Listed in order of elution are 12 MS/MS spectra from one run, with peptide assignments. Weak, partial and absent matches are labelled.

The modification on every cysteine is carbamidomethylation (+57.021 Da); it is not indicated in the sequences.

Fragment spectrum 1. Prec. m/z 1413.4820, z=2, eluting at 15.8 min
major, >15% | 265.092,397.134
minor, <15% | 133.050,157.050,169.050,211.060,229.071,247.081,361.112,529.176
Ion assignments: no assignments
Possible sequences: no confident match

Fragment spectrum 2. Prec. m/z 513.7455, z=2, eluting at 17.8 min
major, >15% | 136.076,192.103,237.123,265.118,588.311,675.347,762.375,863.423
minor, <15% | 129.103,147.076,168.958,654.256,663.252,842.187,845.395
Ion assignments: 588.311 (y5+), 675.347 (y6+), 762.375 (y7+), 863.423 (y8+), 265.118 (b2+), 237.123 (a2+), 136.076 (immonium Y)
Possible sequences:
  YTSSGENIR (95%)
Calculated mass: 1025.4778 Da
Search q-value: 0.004
Organism: Aspergillus oryzae

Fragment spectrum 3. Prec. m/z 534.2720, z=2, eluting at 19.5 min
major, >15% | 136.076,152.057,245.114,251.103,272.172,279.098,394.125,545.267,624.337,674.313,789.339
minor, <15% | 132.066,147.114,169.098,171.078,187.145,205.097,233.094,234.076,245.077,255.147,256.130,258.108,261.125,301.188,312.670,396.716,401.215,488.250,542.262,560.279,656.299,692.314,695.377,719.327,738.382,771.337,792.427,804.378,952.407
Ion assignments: 147.114 (y1+), 301.188 (y3+), 624.337 (y6+), 312.670 (y6++), 695.377 (y7+), 792.427 (y8+), 396.716 (y8++), 171.078 (b2-H2O+), 258.108 (b3-H2O+)
Possible sequences:
  STSPAPPEPGK (80%)

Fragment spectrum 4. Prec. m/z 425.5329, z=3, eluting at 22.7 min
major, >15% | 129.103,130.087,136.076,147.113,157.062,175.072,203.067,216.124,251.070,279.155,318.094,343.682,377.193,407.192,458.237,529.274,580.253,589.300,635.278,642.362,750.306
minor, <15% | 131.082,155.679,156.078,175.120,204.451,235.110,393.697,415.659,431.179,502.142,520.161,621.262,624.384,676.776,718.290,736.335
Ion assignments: 147.113 (y1+), 458.237 (y4+), 529.274 (y5+), 642.362 (y6+), 203.067 (b2+), 129.103 (y1-H2O+), 130.087 (y1-NH3+), 502.142 (b5-H2O+), 175.072 (a2+), 318.094 (DSD internal), 431.179 (SDDI internal)
Possible sequences:
  SDSDDIIASSHK (98%)
Calculated mass: 1273.5786 Da
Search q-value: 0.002
Organism: Aspergillus oryzae

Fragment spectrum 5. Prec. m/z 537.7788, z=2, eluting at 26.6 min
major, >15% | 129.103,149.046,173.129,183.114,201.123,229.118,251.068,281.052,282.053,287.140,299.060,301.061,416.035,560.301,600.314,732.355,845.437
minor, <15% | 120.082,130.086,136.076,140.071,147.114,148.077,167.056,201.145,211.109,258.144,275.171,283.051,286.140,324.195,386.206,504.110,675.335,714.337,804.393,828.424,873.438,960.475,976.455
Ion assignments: no assignments
Possible sequences: unassigned

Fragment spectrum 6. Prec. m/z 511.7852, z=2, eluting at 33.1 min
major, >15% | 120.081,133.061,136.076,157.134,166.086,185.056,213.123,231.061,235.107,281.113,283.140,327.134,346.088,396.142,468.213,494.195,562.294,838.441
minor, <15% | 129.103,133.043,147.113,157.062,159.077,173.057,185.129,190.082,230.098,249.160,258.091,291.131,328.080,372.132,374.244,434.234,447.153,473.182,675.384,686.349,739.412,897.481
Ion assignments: 434.234 (y4+), 562.294 (y5+), 675.384 (y6+), 838.441 (y7+), 185.129 (b2+), 157.134 (a2+), 136.076 (immonium Y)
Possible sequences:
  AIYIQSATR (85%)
Calculated mass: 1021.5556 Da
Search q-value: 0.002
Organism: Aspergillus oryzae

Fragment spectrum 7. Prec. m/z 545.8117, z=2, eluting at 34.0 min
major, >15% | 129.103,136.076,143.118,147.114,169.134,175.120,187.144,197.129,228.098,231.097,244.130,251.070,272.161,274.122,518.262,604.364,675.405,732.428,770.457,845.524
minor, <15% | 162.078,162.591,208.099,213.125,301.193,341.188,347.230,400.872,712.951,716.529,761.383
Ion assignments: no assignments
Possible sequences: unassigned

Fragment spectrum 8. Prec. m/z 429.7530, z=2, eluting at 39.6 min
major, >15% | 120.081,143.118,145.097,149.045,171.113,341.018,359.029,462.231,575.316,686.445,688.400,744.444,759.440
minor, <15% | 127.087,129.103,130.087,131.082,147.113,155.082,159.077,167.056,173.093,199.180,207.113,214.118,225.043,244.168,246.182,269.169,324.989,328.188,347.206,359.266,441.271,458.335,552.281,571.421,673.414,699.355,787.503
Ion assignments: 347.206 (y3+), 462.231 (y4+), 575.316 (y5+), 688.400 (y6+), 759.440 (y7+), 171.113 (b2+), 143.118 (a2+)
Possible sequences:
  VALLDTAR (90%)
Calculated mass: 857.4971 Da
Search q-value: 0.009
Organism: Aspergillus oryzae

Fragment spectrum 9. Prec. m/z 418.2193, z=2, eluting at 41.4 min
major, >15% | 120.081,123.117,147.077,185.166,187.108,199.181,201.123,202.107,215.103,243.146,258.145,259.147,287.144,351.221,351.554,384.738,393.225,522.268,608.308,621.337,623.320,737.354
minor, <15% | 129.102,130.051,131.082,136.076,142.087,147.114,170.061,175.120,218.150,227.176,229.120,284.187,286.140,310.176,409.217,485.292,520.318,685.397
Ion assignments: 175.120 (y1+), 393.225 (y3+), 522.268 (y4+), 621.337 (y5+), 215.103 (b2+), 187.108 (a2+), 409.217 (p-H2O++), 120.081 (immonium F)
Possible sequences:
  DVVEAFR (65%)

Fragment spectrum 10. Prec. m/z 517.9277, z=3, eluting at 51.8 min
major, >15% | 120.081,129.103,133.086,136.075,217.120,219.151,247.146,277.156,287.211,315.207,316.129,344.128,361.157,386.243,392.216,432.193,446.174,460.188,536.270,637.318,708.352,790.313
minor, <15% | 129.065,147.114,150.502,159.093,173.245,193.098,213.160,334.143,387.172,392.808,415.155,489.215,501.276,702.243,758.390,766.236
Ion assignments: 147.114 (y1+), 392.216 (y4+), 536.270 (y6+), 637.318 (y7+), 708.352 (y8+), 247.146 (b2+), 129.103 (y1-H2O+), 217.120 (y2-NH3+), 219.151 (a2+), 120.081 (immonium F), 136.075 (immonium Y)
Possible sequences:
  FVIYYSAATSGTGSK (90%)
Calculated mass: 1550.7617 Da
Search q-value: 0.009
Organism: Aspergillus oryzae

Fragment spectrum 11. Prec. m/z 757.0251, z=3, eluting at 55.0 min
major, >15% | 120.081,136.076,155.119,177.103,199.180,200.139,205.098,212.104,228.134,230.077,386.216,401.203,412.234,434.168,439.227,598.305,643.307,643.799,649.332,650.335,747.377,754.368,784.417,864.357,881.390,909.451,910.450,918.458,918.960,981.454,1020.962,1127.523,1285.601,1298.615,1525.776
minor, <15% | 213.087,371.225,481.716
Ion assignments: 412.234 (y3+), 598.305 (y4+), 784.417 (y6+), 1298.615 (y11+), 918.458 (y16++), 205.098 (b2+), 434.168 (b4+), 754.368 (y13-H2O++), 909.451 (y16-H2O++), 177.103 (a2+), 120.081 (immonium F), 918.960 (y16++ 13C)
Possible sequences:
  GFNDPNVQVNDDGLSVWHQK (90%)
Calculated mass: 2268.0560 Da
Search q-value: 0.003
Organism: Aspergillus oryzae

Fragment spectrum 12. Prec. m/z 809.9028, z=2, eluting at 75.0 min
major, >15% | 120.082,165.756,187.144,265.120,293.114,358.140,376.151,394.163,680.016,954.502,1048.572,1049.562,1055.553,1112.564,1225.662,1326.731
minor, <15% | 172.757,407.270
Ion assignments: no assignments
Possible sequences: no reliable match

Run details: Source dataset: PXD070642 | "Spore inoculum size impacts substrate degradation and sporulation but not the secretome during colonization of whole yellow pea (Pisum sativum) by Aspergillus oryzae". The study covers Lathyrus oleraceus and Aspergillus oryzae RIB40. The sample: material: aqueous extract of colonized pea; time: 7 days; medium: whole yellow pea (solid-state fermentation). Protein digestion was performed with trypsin. Instrument used: Orbitrap Exploris 480.